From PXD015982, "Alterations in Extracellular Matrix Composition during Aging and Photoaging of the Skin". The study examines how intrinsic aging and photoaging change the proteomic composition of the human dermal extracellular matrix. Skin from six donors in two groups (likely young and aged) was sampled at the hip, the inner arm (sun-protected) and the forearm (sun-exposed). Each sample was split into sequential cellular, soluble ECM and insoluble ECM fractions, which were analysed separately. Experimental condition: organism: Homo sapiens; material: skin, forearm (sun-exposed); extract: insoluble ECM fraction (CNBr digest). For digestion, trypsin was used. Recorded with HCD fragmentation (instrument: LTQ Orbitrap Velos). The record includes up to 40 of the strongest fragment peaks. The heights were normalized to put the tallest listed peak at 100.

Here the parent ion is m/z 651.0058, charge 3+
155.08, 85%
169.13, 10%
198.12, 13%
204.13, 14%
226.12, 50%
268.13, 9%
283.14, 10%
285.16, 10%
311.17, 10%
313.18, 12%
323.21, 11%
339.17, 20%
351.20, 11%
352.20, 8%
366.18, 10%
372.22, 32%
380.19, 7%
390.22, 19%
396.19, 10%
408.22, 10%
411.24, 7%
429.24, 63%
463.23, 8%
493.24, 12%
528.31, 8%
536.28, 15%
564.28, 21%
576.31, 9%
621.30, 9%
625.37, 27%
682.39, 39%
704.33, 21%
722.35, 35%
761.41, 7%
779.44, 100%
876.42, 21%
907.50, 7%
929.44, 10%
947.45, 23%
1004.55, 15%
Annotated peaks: 155.08 int GP; 204.13 y2; 226.12 int PGA; 283.14 int GAPG; 311.17 int GPVG; 313.18 y7^2; 339.17 int PSGP; 351.20 int PGPV; 372.22 y4; 380.19 int PGAPG; 390.22 y9^2; 408.22 int PGPVG; 429.24 y5; 493.24 int PSGPPG; 528.31 y6; 625.37 y7; 682.39 y8; 704.33 b9-H2O; 722.35 b9; 779.44 y9; 876.42 b11; 907.50 y11; 929.44 b12-H2O; 947.45 b12; 1004.55 y12
Rank 1: TGPSGPPGAPGAPGAPGPVGPAGK
Estimated confidence: 0.90
Molecular formula: C86H135N25O27
Monoisotopic mass: 1949.9959 Da
Error: -0.2 ppm
Intensity explained: 81%
Bonds covered: 11 of 23
Residues the ladder does not order: T1-A9, P10-G11, G14-A15, P21-A22, G23-K24